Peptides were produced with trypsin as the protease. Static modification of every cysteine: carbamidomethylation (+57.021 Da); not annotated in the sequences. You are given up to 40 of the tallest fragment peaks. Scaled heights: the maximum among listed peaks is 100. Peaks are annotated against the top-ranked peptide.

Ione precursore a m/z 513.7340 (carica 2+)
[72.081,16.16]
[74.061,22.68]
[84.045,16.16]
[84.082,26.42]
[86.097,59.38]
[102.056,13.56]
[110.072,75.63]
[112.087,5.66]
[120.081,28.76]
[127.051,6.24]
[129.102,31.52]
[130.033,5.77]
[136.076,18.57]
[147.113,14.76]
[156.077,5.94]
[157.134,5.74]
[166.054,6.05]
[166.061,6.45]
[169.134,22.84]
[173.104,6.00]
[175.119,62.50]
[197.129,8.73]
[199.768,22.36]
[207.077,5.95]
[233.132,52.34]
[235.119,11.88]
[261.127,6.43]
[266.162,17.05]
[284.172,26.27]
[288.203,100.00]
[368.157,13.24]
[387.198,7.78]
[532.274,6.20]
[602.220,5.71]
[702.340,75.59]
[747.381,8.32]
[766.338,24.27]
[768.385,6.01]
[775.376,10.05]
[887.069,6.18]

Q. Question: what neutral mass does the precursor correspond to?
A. Using (m/z − 1.00728) × 2, the mass is 1025.453 Da.

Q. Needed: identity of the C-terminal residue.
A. Arginine [R].

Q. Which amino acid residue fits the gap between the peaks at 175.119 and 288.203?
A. It works out to 113.084, which fits leucine or isoleucine (L/I) (residue mass 113.084).

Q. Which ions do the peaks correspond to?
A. y_1 175.12, y_2 288.20, y_4 532.27, y_6 766.34, b_2 261.13, y_6-CH4SO 702.34, b_2-CH4SO 197.13, a_2 233.13, Imm-E-H2O 84.05, Imm-L/I 86.10, Imm-E 102.06, Imm-R-NH3 112.09

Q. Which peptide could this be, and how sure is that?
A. M(ox)LSM(ox)EDIR
Assignment confidence: 0.99
Other contenders: -

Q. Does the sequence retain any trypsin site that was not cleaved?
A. Missed sites: 0.

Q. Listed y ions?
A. y1, y2, y4 and y6.

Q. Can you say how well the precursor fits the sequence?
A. Calculation gives m/z 513.7334, hence an error of +1.2 ppm.